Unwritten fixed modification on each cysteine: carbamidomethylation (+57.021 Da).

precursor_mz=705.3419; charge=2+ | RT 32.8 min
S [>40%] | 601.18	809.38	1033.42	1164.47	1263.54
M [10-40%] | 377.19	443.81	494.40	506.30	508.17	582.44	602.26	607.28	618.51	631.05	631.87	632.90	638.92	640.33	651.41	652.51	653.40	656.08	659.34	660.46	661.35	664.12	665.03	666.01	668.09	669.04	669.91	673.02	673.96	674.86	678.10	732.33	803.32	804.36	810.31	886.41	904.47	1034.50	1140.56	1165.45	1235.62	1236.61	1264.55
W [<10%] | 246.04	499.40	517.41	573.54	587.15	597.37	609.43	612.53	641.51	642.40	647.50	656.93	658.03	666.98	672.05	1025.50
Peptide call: IRDTDMATEMVK [0.99]
Formula: C57H100N16O21S2
Matched intensity: 53%
Bond coverage: 9 of 11
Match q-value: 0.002
Observed mass: 1408.669 Da
Peak assignments: 246.04 = y2; 377.19 = y3; 506.30 = y4; 607.28 = y5; 809.38 = y7; 1025.50 = y9; 1140.56 = y10; 601.18 = b5; 732.33 = b6; 803.32 = b7; 904.47 = b8; 1033.42 = b9; 1164.47 = b10; 1263.54 = b11; 886.41 = b8-H2O; 602.26 = b5 isotope; 804.36 = b7 isotope; 810.31 = y7 isotope; 1034.50 = b9 isotope; 1165.45 = b10 isotope; 1264.55 = b11 isotope

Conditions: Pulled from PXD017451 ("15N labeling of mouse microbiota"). Recorded for this sample: organism: Mus musculus gut microbiota; material: stool; treatment: 15N-labelled diet; mixture: labelled sample plus unlabelled day 0 reference. Proteolysis: trypsin. The instrument was LTQ Orbitrap Elite, and the fragmentation method was CID. Fragment m/z values are accurate only to about 0.5.